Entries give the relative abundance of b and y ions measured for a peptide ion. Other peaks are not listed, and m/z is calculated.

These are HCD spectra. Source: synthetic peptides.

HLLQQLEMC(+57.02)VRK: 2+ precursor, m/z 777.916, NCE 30
251.150,100 (b2)
303.214,4 (y2)
364.234,21 (b3)
492.293,7 (b4)
562.313,4 (y4)
620.352,6 (b5)
652.844,5 (y10++)
693.353,17 (y5)
704.863,5 (b11++)
709.386,21 (y11++)
733.436,4 (b6)
822.396,15 (y6)
935.480,18 (y7)
1063.539,24 (y8)
1191.597,36 (y9)
1304.681,68 (y10)
1417.765,7 (y11)

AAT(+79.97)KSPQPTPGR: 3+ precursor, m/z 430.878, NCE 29
143.081,7 (b2)
165.100,3 (y3++)
175.119,8 (y1)
232.140,2 (y2)
264.150,9 (y5++)
318.641,4 (b6++)
324.096,1 (b3)
329.193,50 (y3)
376.706,1 (y7++)
382.671,2 (b7++)
430.241,12 (y4)
452.190,7 (b4)
484.270,4 (y9++)
527.294,100 (y5)
539.223,15 (b5)
636.275,3 (b6)
752.405,4 (y7)
764.334,4 (b7)
839.437,2 (y8)

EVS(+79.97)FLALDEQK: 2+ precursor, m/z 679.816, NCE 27
147.113,7 (y1)
229.118,13 (b2)
404.214,8 (y3)
519.241,39 (y4)
632.325,43 (y5)
703.362,100 (y6)
816.446,44 (y7)
963.515,8 (y8)
1130.513,28 (y9)